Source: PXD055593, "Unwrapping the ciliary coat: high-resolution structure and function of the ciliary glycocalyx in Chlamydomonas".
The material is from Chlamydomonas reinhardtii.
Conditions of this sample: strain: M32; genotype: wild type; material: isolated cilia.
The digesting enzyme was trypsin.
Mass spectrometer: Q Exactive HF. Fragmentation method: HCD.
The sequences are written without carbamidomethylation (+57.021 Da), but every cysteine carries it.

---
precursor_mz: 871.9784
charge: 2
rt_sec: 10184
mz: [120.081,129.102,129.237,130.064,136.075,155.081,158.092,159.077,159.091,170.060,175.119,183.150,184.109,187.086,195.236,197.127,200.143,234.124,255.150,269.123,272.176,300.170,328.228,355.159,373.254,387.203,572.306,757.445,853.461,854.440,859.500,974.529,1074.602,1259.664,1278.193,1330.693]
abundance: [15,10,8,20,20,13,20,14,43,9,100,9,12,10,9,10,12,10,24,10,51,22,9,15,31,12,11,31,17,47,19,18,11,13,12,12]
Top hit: WLLADAVDAANTTLLR (0.90)
Modifications: none | Mass error: +3.4 ppm | Bond coverage: 6 of 15 | Protein's organism: Chlamydomonas reinhardtii | Measured neutral mass: 1741.942 Da
Peak assignments: 158.092 y1-NH3, 159.091 imm W, 175.119 y1, 272.176 a2, 300.170 b2, 859.500 y8, 974.529 y9, 1259.664 y12, 1330.693 y13